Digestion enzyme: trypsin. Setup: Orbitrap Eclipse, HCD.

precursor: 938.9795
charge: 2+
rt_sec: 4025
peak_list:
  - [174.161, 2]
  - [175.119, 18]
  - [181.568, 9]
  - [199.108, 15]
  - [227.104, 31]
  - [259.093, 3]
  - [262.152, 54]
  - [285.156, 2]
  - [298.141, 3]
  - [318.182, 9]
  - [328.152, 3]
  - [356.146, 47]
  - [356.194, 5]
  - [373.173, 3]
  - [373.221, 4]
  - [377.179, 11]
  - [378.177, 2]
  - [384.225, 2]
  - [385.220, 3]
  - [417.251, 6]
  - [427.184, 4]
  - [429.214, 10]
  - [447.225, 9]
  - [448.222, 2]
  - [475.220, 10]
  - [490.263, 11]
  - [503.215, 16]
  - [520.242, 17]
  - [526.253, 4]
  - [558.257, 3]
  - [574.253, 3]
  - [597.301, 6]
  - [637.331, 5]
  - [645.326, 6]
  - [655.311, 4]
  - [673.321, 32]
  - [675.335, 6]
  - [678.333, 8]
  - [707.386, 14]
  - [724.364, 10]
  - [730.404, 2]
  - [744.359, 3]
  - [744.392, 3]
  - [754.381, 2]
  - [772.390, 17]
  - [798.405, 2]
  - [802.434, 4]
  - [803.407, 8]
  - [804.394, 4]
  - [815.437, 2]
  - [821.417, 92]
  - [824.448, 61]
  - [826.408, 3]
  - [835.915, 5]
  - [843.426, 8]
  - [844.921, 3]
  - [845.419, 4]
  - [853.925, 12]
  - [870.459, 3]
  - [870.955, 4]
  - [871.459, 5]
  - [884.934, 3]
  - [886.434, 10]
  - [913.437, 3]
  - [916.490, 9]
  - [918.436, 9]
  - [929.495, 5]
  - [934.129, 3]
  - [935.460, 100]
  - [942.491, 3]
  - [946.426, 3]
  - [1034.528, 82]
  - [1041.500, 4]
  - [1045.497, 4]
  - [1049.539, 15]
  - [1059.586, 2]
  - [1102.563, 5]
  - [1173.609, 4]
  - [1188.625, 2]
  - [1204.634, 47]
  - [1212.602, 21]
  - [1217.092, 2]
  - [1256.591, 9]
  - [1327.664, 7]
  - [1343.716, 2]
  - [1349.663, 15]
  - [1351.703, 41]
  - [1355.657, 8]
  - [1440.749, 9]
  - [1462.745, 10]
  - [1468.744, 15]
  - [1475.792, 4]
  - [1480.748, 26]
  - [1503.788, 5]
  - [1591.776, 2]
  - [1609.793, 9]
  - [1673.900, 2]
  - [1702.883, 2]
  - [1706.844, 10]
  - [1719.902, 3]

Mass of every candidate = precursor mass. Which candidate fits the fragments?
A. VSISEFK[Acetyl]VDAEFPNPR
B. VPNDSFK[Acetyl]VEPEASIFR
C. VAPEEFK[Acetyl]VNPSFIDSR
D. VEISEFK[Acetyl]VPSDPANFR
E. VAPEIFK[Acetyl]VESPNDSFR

Option C, VAPEEFK[Acetyl]VNPSFIDSR. Matched fragment ions of the b and y series: 2 for A, 3 for B, 19 for C, 2 for D and 6 for E.

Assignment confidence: 0.99
Assigned peaks:
y1	175.119
PE-CO internal	199.108
PE internal	227.104
EE internal	259.093
y2	262.152
APE internal	298.141
FK[Acetyl] internal	318.182
PEE internal	356.146
y3	377.179
K[Acetyl]VN internal	384.225
FK[Acetyl]V internal	417.251
APEE internal	427.184
EFK[Acetyl]-H2O internal	429.214
EFK[Acetyl] internal	447.225
y4	490.263
PEEF internal	503.215
b5	526.253
y5	637.331
a6	645.326
b6-H2O	655.311
b6	673.321
y6	724.364
PEEFK[Acetyl]V internal	772.390
y7-H2O	803.407
y7-NH3	804.394
a7	815.437
y7	821.417
b7	843.426
y14-H2O(2+)	844.921
y14-NH3(2+)	845.419
y14(2+)	853.925
y8-NH3	918.436
y8	935.460
b8	942.491
y9	1034.528
y10	1204.634
y11	1351.703
y12-H2O	1462.745
y12	1480.748
y13-H2O	1591.776
y13	1609.793
y14	1706.844